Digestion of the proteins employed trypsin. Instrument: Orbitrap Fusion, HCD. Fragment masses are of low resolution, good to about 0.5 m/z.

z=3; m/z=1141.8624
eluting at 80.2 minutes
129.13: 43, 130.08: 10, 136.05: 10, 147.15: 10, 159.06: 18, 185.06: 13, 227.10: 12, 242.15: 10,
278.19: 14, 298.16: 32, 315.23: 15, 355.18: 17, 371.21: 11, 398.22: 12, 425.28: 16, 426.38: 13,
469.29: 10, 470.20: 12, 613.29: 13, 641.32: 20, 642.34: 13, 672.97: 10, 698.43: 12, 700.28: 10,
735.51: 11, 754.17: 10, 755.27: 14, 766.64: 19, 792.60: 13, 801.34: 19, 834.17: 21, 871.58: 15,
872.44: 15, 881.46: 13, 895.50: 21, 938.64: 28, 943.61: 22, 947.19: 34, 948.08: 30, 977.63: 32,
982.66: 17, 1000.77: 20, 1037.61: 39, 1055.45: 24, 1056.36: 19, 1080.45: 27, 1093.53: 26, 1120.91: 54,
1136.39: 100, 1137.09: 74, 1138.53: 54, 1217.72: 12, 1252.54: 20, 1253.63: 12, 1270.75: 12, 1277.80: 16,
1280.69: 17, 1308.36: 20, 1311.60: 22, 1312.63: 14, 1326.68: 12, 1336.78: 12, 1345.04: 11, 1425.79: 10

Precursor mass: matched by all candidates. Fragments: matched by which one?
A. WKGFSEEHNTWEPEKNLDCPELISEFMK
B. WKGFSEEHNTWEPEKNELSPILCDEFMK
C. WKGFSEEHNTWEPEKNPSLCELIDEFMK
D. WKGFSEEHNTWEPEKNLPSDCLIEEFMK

A.

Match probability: 99%
Labelled peaks: 129.13 = y1-H2O | 1037.61 = y26+++ | 947.19 = y16++ | 298.16 = b2-NH3 | 1093.53 = y9 | 1311.60 = y11 | 943.61 = b15++ | 834.17 = y14++ | 1000.77 = b16++ or b25+++ | 641.32 = y5 | 766.64 = b12++ | 159.06 = imm(W) | 1280.69 = y21++ | 355.18 = b3-NH3 | 425.28 = y3 | 315.23 = b2 | 278.19 = y2 | 1312.63 = y11 M+1 | 1326.68 = b22-H2O++ | 1345.04 = y22++ | 735.51 = b6 | 754.17 = y6 | 147.15 = y1